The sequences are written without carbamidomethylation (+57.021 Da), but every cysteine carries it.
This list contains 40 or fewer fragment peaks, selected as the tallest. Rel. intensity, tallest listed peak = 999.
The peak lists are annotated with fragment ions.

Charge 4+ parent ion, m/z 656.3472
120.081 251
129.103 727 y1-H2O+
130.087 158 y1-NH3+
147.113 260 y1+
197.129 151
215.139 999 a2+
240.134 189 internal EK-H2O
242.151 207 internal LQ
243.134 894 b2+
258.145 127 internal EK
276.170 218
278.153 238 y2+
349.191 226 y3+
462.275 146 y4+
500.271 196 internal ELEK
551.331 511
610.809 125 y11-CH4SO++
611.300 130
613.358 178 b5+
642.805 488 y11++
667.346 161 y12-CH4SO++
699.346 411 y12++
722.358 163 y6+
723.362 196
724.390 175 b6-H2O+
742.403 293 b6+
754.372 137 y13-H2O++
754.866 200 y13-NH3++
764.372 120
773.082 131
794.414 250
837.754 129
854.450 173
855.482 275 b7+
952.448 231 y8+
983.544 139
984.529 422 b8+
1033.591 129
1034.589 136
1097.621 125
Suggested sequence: LELEKELELQIGM(+15.99)KTEMEIAMK
Confidence: 90%
Other possibilities: none in contention
Modifications: oxidation on M13; Chemical formula: C113H196N26O38S3; Calculated mass: 2621.3366 Da; Error: +8.8 ppm; Matched intensity: 73%; Species: Homo sapiens; Observed mass: 2621.360 Da; Order not fixed by the main ion series: L1-E2, L3-K5, L9-Q10, G12-K14, T15-E16, M17-E18

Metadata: The material is from Homo sapiens. Proteolytic enzyme: trypsin. Frag. method: HCD.